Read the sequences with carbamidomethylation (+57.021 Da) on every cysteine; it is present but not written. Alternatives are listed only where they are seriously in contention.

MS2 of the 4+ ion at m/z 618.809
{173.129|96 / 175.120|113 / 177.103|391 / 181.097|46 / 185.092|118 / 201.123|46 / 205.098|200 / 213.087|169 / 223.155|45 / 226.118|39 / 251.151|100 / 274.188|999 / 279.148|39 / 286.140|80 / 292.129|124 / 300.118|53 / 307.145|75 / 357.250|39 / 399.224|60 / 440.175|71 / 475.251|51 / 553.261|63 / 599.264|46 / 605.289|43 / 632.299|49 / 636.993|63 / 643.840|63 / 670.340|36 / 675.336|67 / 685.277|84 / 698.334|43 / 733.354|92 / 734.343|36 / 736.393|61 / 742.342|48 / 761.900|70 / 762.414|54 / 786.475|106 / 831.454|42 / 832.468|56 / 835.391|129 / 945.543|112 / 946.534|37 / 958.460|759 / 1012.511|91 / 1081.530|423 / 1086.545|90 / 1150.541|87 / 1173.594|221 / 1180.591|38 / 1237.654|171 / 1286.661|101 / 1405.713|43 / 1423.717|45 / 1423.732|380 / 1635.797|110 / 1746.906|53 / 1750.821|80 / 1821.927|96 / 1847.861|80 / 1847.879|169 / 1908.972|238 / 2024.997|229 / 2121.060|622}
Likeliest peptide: GFFPDS(+27.99)GTLVHLSKPQTNEDVR
Chance of being right: 50%
Runners-up: GFFPDSGT(+27.99)LVHLSKPQTNEDVR (35%)
Source protein: Uncharacterized protein (SMACR_01282, A0A8S8ZXI4); Organism: Sordaria macrospora; Measured neutral mass: 2471.207 Da
Peak identities, assuming the first:
175.120: y1
274.188: y2
632.299: y5
733.354: y6
958.460: y8
1086.545: y9
1173.594: y10
1286.661: y11
643.840: y11 2+
1423.732: y12
475.251: y12 3+
761.900: y13 2+
1908.972: y17
636.993: y17 3+
1012.511: y18 2+
675.336: y18 3+
2121.060: y19
205.098: b2
1405.713: y12-H2O
177.103: a2
173.129: internal-LS-CO
185.092: internal-PD-CO
201.123: internal-LS
213.087: internal-PD
223.155: internal-HL-CO
226.118: internal-PQ
251.151: internal-HL
599.264: internal-PDS(+27.99)GTL
685.277: internal-PQTNED

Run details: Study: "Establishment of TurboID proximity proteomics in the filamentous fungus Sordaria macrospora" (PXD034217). The biological material was derived from Sordaria macrospora. Mycelium ground in liquid nitrogen, lysed, SDS-denatured; biotinylated proteins enriched on Strep-Tactin Sepharose, short SDS-PAGE, in-gel trypsin digest, C18 StageTips; nanoLC C18 50 cm, Q Exactive HF, HCD, label-free quantification (MaxQuant). Protein cleavage by trypsin. The data come from Q Exactive HF. Charge deconvolution was applied to those fragments whose charge was readable.